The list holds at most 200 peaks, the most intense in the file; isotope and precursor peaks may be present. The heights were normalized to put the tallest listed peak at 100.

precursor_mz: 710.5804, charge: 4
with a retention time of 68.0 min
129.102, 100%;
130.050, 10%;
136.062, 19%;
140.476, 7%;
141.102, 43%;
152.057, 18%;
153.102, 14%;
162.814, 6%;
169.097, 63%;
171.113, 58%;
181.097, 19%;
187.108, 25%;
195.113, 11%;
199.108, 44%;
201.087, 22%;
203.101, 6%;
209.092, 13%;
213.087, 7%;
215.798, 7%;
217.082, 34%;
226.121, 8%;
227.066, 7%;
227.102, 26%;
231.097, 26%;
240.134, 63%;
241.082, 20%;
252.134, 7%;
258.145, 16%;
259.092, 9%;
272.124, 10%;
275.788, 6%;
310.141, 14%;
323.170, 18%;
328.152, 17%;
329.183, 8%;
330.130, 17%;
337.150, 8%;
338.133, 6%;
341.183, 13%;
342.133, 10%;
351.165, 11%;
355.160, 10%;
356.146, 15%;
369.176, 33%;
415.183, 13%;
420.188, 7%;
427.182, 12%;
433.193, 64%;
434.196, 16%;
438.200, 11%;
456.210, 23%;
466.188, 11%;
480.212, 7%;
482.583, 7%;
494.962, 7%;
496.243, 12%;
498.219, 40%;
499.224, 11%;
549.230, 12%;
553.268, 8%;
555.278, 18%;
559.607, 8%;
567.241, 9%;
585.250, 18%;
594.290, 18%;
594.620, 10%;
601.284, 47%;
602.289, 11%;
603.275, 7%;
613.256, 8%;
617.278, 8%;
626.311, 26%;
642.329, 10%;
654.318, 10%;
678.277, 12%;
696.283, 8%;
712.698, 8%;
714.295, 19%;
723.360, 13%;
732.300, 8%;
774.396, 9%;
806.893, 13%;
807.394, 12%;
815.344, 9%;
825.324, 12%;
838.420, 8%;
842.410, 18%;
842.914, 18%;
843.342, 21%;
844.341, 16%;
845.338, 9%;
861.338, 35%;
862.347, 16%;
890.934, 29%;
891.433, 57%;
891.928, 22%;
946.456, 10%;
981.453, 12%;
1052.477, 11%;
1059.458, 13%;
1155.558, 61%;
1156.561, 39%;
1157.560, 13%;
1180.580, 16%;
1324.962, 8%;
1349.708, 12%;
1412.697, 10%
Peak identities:
ion	m/z
y(4)	433.193
y(6) +PA	601.284
y(11)	1155.558
y(12)^2 +K	642.329
y(13) +E	1412.697
y(15)^2 +AE	806.893
y(16)^2 +A	842.410
y(17)^2 +P	890.934
y(17)^3	594.290
b(6)	732.300
b(7) +E	861.338
b(9) +PT	1059.458
y(4)-H2O	415.183
b(2)-H2O	227.066
b(3)-H2O	355.160
b(3)-NH3	356.146
b(4)-H2O	456.210
b(5)-H2O	585.250
b(6)-H2O	714.295
b(7)-H2O	843.342
a(2)	217.082
internal PAA	240.134
internal AAE	272.124
internal EPT-H2O	310.141
internal EPT	328.152
internal EAK	329.183
internal AEE	330.130
internal TPAA	341.183
internal PAAE	369.176
internal PEEA	427.182
internal PAPTE	496.243
internal PAAEE	498.219
internal PEEAK	555.278
internal PAAEEK	626.311
y(4) M+1	434.196
internal PAAEE M+1	499.224
y(17)^3 M+1	594.620
y(6) M+1	602.289
y(15)^2 M+1	807.394
y(16)^2 M+1	842.914
b(7)-H2O M+1	844.341
b(7)-H2O M+2	845.338
b(7) M+1	862.347
y(17)^2 M+1	891.433
y(17)^2 M+2	891.928
y(11) M+1	1156.561
y(11) M+2	1157.560
Best hit: EDKTEEEPTPAAEEKPEEAKPAPTES
Estimated probability: 0.90
Chemical formula: C119H187N29O51; Precursor mass error: -0.2 ppm; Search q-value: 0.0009; From protein: 14-3-3 family protein (AFUA_6G06750, Q4WND4); Protein positions: 246-271; Observed mass: 2838.292 Da

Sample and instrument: Conditions of this sample: strain: CEA10; material: resting conidia. The protease here was trypsin. Instrument = Q Exactive.